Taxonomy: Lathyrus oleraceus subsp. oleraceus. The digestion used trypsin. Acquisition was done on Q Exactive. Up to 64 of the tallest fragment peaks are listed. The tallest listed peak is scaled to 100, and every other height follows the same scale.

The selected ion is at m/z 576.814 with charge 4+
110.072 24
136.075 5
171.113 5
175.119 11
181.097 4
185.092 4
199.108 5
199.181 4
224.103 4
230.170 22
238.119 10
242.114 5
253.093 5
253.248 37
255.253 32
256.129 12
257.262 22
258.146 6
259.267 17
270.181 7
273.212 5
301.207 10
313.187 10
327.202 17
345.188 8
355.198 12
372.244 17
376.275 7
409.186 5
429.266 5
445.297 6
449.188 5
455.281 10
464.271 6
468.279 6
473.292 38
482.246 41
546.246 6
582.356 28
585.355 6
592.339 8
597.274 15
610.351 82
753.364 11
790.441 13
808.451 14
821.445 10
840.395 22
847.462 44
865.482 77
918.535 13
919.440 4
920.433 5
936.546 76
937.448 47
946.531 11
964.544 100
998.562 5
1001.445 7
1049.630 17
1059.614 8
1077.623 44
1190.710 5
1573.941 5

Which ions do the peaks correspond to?
m/z 175.12: y1 +R
m/z 409.19: y3 +SM[+15.9949]
m/z 546.25: y4 +H
m/z 1001.45: y9
m/z 301.21: b1 +[+229.1629]-A
m/z 372.24: b2 +A
m/z 473.29: b3 +T
m/z 610.35: b4 +H
m/z 808.45: b6 +PT
m/z 964.54: b8 +GV
m/z 1077.62: b9 +I
m/z 1190.71: b10 +I
m/z 345.19: y3-CH4SO
m/z 482.25: y4-CH4SO
m/z 597.27: y5-CH4SO
m/z 753.36: y7-CH4SO
m/z 840.40: y8-CH4SO
m/z 937.45: y9-CH4SO
m/z 455.28: b3-H2O
m/z 592.34: b4-H2O
m/z 790.44: b6-H2O
m/z 847.46: b7-H2O
m/z 946.53: b8-H2O
m/z 1059.61: b9-H2O
m/z 273.21: a1
m/z 445.30: a3
m/z 582.36: a4
m/z 936.55: a8
m/z 1049.63: a9
m/z 171.11: int PT-CO
m/z 181.10: int PT-H2O
m/z 185.09: int PS
m/z 199.11: int PT
m/z 224.10: int PSG-H2O
m/z 238.12: int PTG-H2O
m/z 242.11: int PSG
m/z 253.09: int DH
m/z 256.13: int PTG
m/z 258.15: int TGV
m/z 270.18: int GVI
m/z 355.20: int PTGV
m/z 468.28: int PTGVI
m/z 110.07: imm. H
m/z 230.17: tag ion

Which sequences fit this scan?
[+229.1629]-AATHPTGVIILPSGVDHSM[+15.9949]R
Match probability: 99%

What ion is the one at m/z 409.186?
m/z 409.186 is assigned as y3, that is, the last 3 residues (SMR), charge 1+.

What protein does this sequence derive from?
Sucrose-phosphatase (KIW84_062492, A0A9D4W606, Pisum sativum), residues 315 to 334.